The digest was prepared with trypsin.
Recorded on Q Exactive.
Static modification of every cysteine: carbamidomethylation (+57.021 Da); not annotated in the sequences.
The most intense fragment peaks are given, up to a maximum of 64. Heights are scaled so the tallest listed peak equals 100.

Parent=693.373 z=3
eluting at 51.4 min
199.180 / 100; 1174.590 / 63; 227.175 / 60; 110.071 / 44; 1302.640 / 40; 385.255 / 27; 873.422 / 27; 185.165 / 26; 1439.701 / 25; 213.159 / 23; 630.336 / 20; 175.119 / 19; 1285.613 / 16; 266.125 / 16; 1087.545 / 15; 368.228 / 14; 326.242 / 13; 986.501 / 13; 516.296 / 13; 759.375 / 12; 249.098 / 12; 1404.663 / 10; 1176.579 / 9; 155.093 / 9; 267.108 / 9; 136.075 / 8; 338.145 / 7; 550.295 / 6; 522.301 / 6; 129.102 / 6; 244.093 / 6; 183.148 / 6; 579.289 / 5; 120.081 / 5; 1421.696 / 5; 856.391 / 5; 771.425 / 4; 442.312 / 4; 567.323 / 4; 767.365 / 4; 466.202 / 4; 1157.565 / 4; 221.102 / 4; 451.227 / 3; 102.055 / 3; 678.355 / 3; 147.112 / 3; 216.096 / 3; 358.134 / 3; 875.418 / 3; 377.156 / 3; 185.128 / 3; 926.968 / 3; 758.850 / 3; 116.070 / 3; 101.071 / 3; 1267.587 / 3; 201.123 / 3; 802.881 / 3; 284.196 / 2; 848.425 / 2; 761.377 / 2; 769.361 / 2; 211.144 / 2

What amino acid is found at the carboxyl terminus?
That is arginine (R).

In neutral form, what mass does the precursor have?
Take the m/z, subtract 1.00728, multiply what remains by 3, and you get 2077.097 Da.

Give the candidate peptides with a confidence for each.
IIVLAEHQSTINENMPLR
How sure: 99%

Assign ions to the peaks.
ion	m/z
y1	175.119
y3	385.255
y4	516.296
y5	630.336
y6	759.375
y7	873.422
y8	986.501
y9	1087.545
y10	1174.590
y11	1302.640
y12	1439.701
b2	227.175
b3	326.242
y3-NH3	368.228
y7-NH3	856.391
y10-NH3	1157.565
y10-NH3++	579.289
y11-NH3	1285.613
y12-H2O	1421.696
a2	199.180
internal-PL-CO	183.148
internal-LA	185.128
internal-IV-CO	185.165
internal-PL	211.144
internal-IV	213.159
internal-QS	216.096
internal-NE	244.093
internal-EH-H2O	249.098
internal-HQ	266.125
internal-EH	267.108
internal-VLA	284.196
internal-AEH	338.145
internal-NEN	358.134
internal-LAEH	451.227
internal-AEHQ	466.202
Q immonium	101.071
E immonium	102.055
H immonium	110.071